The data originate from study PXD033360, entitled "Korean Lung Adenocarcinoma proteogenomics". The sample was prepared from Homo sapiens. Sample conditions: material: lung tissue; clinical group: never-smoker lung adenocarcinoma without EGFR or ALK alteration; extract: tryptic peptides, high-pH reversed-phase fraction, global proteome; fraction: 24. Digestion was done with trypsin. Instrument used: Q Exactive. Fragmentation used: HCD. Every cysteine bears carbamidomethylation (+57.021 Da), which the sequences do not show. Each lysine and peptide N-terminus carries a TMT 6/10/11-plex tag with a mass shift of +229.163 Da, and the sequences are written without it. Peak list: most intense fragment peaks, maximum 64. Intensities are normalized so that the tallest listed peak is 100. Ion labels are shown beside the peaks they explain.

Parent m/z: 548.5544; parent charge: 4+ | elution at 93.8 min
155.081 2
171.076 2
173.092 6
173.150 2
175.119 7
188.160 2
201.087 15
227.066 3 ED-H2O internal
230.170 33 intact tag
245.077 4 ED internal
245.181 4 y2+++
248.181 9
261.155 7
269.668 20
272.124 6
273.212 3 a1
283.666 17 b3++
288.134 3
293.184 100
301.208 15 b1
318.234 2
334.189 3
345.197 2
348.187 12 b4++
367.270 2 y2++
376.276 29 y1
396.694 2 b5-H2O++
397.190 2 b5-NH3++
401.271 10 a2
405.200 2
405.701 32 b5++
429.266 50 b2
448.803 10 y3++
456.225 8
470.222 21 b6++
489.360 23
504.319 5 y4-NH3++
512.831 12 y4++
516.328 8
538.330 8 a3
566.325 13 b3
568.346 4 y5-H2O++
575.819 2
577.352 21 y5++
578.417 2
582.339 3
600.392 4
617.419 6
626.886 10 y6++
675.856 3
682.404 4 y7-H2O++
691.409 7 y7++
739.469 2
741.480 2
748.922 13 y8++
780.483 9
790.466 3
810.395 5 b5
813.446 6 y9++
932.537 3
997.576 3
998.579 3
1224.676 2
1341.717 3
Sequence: AQHEDQ[Deamidated]VEQYKK, 99%
Calculated mass: 2190.1889 Da
Precursor error: -0.2 ppm
Matched intensity: 56%
Bonds covered: 11 of 11
Neutral mass: 2190.188 Da
Order not fixed by the main ion series: none